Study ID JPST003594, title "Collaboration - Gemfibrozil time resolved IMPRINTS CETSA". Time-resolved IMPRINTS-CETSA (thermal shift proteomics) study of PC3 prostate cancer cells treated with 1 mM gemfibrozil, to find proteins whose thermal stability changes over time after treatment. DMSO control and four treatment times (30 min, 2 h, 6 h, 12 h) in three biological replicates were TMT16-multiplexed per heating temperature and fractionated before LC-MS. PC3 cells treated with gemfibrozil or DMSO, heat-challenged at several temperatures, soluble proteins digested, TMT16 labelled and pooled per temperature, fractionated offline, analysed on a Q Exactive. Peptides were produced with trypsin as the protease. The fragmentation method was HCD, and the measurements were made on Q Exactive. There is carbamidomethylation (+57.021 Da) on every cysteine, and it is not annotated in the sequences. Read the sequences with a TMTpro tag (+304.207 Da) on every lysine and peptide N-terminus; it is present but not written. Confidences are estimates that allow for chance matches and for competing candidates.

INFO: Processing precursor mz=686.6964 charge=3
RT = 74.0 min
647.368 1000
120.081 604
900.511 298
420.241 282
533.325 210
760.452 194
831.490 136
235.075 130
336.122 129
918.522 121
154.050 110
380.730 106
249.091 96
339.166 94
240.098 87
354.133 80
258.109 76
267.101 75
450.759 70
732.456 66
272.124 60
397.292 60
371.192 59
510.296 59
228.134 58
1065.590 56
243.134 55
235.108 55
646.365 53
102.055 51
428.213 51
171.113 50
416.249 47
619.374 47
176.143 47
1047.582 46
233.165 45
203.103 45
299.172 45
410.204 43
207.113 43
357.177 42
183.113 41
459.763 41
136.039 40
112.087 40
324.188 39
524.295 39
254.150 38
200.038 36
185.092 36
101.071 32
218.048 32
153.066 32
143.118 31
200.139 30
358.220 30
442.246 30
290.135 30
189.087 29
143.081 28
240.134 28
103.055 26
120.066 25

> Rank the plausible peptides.
DINLASFIEQVAVSM[Oxidation]T
ID confidence: high, 99%
Also possible: -

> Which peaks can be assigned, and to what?
immonium Q at 101.07, y1-H2O at 102.06, y1 at 120.07, immonium F at 120.08, internal VA-CO at 143.12, internal VA at 171.11, internal IN-CO at 200.14, y2-CH4SO at 203.10, internal SF-CO at 207.11, internal IN at 228.13, internal SM[Oxidation] at 235.08, internal SF at 235.11, internal EQ-H2O at 240.10, internal IE at 243.13, y2-H2O at 249.09, internal EQ at 258.11, y2 at 267.10, y3-CH4SO at 290.14, internal NLA at 299.17, y3-H2O at 336.12, internal EQV-H2O at 339.17, y3 at 354.13, internal EQV at 357.18, internal IEQ at 371.19, b1 at 420.24, internal EQVA at 428.21, b2 at 533.33, a3 at 619.37, b3 at 647.37, a4 at 732.46, b4 at 760.45, b5 at 831.49, b6-H2O at 900.51, b6 at 918.52, b7-H2O at 1047.58, b7 at 1065.59

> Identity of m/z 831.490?
You are looking at b5 at m/z 831.490, which corresponds to the first 5 residues (DINLA), charge 1+.

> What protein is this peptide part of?
Pterin-4-alpha-carbinolamine dehydratase (PCBD1, P61457), residues 89 to 104.